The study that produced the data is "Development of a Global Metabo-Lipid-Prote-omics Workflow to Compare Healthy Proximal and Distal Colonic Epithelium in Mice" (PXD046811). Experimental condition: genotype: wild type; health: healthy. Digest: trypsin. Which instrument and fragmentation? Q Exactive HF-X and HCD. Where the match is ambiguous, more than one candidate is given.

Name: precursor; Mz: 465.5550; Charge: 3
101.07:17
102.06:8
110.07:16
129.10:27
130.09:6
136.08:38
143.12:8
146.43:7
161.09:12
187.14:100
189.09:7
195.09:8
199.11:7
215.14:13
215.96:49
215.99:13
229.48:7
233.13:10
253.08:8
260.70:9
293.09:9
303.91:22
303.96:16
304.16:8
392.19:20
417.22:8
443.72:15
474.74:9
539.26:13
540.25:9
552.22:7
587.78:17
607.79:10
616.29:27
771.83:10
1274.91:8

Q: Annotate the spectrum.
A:
mz,ion
417.22,y6++
474.74,y7++ +D
539.26,y8++ +E
587.78,y9++ +P
392.19,y9+++
616.29,y10++ +G
607.79,y10-NH3++
102.06,immonium E
136.08,immonium Y

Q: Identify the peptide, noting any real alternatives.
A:
  YGPEDKENMRR (confidence 99%)